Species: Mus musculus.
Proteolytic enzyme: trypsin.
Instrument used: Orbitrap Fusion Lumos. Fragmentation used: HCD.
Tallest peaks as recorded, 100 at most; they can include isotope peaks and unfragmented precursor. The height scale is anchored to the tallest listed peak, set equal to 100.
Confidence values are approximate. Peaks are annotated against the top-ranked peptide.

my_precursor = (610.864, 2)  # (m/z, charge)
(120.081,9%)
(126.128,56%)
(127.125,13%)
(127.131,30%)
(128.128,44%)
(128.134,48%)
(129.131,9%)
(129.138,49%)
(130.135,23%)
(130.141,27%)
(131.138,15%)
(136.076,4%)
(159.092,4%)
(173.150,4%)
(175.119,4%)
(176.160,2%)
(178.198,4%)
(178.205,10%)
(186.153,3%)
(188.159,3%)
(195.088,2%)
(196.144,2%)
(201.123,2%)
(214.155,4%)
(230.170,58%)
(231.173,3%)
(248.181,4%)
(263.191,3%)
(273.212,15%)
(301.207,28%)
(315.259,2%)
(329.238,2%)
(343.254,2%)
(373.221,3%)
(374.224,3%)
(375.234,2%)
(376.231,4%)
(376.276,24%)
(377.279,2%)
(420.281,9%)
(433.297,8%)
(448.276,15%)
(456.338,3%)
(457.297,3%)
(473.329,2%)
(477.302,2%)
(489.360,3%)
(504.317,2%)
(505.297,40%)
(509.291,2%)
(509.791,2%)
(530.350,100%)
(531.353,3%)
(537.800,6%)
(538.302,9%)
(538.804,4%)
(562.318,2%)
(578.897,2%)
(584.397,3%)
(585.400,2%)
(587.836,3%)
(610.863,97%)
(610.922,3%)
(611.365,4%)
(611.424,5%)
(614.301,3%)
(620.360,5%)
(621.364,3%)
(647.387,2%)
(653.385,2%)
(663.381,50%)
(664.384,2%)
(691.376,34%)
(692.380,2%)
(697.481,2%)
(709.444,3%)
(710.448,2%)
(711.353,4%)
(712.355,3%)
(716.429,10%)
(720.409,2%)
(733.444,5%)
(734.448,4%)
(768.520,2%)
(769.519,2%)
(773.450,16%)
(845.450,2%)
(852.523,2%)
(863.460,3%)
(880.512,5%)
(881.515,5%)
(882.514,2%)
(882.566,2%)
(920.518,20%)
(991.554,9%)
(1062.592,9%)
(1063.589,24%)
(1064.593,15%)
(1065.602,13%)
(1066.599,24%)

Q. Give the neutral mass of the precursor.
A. First m/z − 1.00728, then × 2: 1219.713 Da.

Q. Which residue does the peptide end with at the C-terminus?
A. It is lysine (K).

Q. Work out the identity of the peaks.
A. y1 = 376.28 | y2 = 433.30 | y3 = 530.35 | y4 = 716.43 | y5 = 773.45 | y6 = 920.52 | b1 = 301.21 | b2 = 448.28 | b3 = 505.30 | b4 = 691.38 | b6 = 845.45 | a1 = 273.21 | a2 = 420.28 | a3 = 477.30 | a4 = 663.38 | precursor^2 = 610.86 | imm. F = 120.08 | imm. W = 159.09 | tag ion = 230.17 | reporter ion = 126.13 | reporter ion = 127.13 | reporter ion = 127.13 | reporter ion = 128.13 | reporter ion = 128.13 | reporter ion = 129.13 | reporter ion = 129.14 | reporter ion = 130.14 | reporter ion = 130.14 | reporter ion = 131.14 | tag ion isotope = 231.17 | y1 isotope = 377.28 | y3 isotope = 531.35 | precursor^2 isotope = 611.37 | a4 isotope = 664.38 | b4 isotope = 692.38

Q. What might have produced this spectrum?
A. (+229.16)-AFGWPGK(+229.16)
Estimated confidence: 99%

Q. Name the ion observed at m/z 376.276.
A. m/z 376.276 is due to y1, that is, the last residue (K), charge 1+.

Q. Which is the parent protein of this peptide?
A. Sodium-coupled neutral amino acid transporter 4 (Slc38a4, Q8R1S9), residues 145 to 151.

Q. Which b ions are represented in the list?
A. b1, b2, b3, b4 and b6.

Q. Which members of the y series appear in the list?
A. y1, y2, y3, y4, y5 and y6.